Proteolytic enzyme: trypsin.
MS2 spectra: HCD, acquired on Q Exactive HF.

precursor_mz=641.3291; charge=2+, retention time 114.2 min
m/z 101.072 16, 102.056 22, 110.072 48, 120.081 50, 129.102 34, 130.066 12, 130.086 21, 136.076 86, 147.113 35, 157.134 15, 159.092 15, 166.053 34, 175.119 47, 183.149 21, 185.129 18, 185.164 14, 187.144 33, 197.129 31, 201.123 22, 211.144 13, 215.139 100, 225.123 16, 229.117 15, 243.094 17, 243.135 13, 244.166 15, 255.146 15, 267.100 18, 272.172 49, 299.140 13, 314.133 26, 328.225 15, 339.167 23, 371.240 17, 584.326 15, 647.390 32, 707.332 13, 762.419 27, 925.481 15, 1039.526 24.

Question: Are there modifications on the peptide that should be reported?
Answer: Negative.

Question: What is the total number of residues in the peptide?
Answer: Peptide length = 10 residues.

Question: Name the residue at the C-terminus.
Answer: It is arginine (R).

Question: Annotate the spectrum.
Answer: a1 at 102.056 | imm(Y) at 136.076 | y1 at 175.119 | internal-VP at 197.129 | a2 at 215.139 | b2-H2O at 225.123 | b2 at 243.135 | y2-NH3 at 255.146 | y2 at 272.172 | b3-H2O at 339.167 | y3 at 371.240 | y5 at 647.390 | y6 at 762.419 | y7 at 925.481 | y8 at 1039.526

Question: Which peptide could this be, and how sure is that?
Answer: ELNYDYLVPR
Chance of being right: 99%

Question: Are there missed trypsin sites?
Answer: No site was missed.

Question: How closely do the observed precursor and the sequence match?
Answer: Computed m/z 641.3273, giving +2.8 ppm error.

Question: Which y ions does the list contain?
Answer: y1, y2, y3, y5, y6, y7 and y8.